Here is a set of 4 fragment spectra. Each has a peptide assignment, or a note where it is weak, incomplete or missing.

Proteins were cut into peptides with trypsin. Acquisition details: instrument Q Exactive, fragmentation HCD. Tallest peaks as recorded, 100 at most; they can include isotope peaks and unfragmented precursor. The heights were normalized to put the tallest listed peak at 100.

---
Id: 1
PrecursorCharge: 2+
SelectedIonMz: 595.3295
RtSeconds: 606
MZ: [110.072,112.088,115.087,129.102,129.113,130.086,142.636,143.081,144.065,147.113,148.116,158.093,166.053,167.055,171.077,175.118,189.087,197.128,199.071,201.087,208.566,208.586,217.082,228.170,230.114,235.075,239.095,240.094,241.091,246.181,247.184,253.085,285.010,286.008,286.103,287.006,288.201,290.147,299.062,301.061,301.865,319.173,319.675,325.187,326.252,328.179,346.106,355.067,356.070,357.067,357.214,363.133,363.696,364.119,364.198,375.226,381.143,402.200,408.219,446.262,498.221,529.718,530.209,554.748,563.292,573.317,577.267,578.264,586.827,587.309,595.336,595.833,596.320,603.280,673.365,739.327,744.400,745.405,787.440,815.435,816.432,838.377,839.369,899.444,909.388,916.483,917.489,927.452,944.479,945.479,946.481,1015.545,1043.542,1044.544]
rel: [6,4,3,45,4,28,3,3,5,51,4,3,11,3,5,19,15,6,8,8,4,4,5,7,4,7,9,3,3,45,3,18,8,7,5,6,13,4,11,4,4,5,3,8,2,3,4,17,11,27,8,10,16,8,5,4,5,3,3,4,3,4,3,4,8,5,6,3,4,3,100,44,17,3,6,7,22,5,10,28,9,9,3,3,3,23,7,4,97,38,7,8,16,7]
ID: RVTQSTAAEVK
Posterior probability: 75%
Precursor neutral mass: 1188.644 Da
Fragment matches: 112.09 immonium R-NH3, 115.09 int(AA-CO), 129.10 y1-H2O, 129.11 a1, 130.09 y1-NH3, 143.08 int(AA), 147.11 y1, 148.12 y1 isotope, 171.08 int(ST-H2O), 189.09 int(ST), 201.09 int(AE), 228.17 y2-H2O, 230.11 int(TQ), 246.18 y2, 247.18 y2 isotope, 328.18 b6-H2O 2+, 357.21 y3-H2O, 363.70 b7-H2O 2+, 364.20 b7-H2O 2+ isotope, 375.23 y3, 408.22 b8 2+, 446.26 y4, 673.37 b6, 744.40 b7, 745.41 b7 isotope, 787.44 a8, 815.44 b8, 816.43 b8 isotope, 916.48 y9-H2O, 917.49 y9-H2O isotope, 927.45 b9-NH3, 944.48 b9, 945.48 b9 isotope, 946.48 b9 2nd isotope, 1015.55 y10-H2O, 1043.54 b10, 1044.54 b10 isotope

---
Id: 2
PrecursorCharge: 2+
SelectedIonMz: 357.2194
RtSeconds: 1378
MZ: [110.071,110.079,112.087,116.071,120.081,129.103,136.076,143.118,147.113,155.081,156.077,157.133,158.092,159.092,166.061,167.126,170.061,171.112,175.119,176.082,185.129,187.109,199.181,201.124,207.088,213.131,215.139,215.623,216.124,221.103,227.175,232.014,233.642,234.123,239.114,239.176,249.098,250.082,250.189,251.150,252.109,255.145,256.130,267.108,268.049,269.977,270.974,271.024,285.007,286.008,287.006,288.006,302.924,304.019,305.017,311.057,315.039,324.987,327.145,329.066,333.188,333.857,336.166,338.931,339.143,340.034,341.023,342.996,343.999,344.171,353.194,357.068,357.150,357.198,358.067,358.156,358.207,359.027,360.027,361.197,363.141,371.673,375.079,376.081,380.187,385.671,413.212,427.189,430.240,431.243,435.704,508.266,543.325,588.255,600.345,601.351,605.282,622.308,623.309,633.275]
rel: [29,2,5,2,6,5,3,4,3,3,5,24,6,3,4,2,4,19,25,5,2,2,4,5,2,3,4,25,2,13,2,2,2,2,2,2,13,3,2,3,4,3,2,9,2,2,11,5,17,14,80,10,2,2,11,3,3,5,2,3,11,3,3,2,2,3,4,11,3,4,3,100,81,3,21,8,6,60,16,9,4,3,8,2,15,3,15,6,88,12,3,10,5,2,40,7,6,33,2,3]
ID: IGLPGTR
Posterior probability: 95%
Modifications: none
Backbone bonds with an ion: 5 of 6
Precursor neutral mass: 712.424 Da
Fragment matches: 112.09 immonium R-NH3, 143.12 a2, 158.09 y1-NH3, 171.11 b2, 175.12 y1, 215.62 y4 2+, 216.12 y4 2+ isotope, 256.13 int(PGT), 333.19 y3, 413.21 y4-NH3, 430.24 y4, 431.24 y4 isotope, 543.33 y5, 600.35 y6, 601.35 y6 isotope

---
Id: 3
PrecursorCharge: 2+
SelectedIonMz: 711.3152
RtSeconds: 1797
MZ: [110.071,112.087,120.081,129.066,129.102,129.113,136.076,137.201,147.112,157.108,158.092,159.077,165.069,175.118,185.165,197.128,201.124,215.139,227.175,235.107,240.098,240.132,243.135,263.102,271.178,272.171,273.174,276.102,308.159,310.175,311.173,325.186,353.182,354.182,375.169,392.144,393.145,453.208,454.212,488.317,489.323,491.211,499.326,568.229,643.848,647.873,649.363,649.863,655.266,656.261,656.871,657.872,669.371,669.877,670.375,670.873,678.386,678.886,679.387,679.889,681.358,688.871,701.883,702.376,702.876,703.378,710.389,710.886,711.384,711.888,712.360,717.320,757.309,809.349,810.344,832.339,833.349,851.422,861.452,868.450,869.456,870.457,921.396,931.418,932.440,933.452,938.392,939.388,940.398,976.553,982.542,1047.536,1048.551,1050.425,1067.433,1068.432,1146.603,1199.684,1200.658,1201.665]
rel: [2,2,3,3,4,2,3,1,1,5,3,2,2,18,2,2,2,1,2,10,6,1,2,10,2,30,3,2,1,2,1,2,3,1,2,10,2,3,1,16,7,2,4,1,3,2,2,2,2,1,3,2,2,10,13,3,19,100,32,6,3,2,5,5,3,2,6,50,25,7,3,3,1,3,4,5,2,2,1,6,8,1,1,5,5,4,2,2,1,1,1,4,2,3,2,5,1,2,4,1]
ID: unknown
Precursor neutral mass: 1420.616 Da

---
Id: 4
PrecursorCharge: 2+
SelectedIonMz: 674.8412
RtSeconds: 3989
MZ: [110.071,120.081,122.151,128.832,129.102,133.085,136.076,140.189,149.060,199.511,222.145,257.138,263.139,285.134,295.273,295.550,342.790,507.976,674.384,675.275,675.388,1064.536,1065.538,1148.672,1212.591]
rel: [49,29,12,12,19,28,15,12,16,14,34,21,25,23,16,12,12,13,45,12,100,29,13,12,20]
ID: none found
Precursor neutral mass: 1347.668 Da